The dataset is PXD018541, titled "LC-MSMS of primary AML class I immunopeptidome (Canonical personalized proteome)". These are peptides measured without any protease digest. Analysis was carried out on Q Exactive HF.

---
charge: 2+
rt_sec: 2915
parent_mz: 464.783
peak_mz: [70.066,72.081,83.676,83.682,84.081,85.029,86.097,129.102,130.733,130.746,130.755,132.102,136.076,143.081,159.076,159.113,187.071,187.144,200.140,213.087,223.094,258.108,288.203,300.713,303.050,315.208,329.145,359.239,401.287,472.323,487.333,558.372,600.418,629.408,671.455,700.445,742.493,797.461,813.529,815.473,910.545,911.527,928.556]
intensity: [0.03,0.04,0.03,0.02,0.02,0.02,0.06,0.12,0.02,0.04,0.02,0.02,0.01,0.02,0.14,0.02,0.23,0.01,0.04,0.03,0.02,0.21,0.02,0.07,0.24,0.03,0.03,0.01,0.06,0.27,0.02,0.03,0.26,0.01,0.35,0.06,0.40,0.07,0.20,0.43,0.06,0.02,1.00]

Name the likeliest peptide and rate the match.
DAAAKALRI
Assignment confidence: almost certain

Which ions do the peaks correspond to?
84.081 [immonium K-NH3], 86.097 [immonium L/I], 132.102 [y1+], 143.081 [internal AA], 159.076 [a2+], 187.071 [b2+], 200.140 [internal AK], 258.108 [b3+], 288.203 [y2+], 300.713 [y5++], 329.145 [b4+], 401.287 [y3+], 472.323 [y4+], 600.418 [y5+], 671.455 [y6+], 742.493 [y7+], 797.461 [b8+], 813.529 [y8+], 928.556 [parent+]

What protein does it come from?
Double-stranded RNA-binding protein Staufen homolog 1 (STAU1, O95793), residues 151 to 159.

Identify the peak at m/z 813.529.
The ion observed at m/z 813.529 is y8+. It represents the last 8 residues (AAAKALRI), charge 1+.